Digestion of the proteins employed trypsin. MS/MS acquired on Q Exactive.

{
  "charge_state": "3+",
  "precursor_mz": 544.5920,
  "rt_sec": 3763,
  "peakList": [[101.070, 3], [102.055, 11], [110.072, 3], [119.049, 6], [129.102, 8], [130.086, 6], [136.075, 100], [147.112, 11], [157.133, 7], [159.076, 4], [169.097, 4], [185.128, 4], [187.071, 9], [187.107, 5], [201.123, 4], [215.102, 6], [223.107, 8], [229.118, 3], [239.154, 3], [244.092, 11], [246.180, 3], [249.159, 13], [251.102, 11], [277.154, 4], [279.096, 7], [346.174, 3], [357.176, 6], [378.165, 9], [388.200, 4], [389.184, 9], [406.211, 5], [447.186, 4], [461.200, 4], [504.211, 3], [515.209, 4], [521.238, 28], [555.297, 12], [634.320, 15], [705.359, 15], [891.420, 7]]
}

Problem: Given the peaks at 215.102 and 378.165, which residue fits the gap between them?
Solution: The residue mass of tyrosine (Y) is 163.063, which matches the gap of 163.063.

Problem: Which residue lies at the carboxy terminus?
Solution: Lysine, written K.

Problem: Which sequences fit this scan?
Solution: VDYLSYGEAIDQMK, probability 0.99

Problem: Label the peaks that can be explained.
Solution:
- immonium Q, 101.07
- immonium E, 102.06
- y1-H2O, 129.10
- y1-NH3, 130.09
- immonium Y, 136.08
- y1, 147.11
- int. AI-CO, 157.13
- int. GE-CO, 159.08
- int. AI, 185.13
- int. GE, 187.07
- a2, 187.11
- int. LS, 201.12
- b2, 215.10
- int. SY-CO, 223.11
- int. ID, 229.12
- int. DQ, 244.09
- int. YL-CO, 249.16
- int. SY, 251.10
- int. YL, 277.15
- int. DY, 279.10
- int. IDQ, 357.18
- b3, 378.17
- y3-H2O, 388.20
- y3-NH3, 389.18
- y3, 406.21
- y4-NH3, 504.21
- y4, 521.24
- y5, 634.32
- y6, 705.36
- y8, 891.42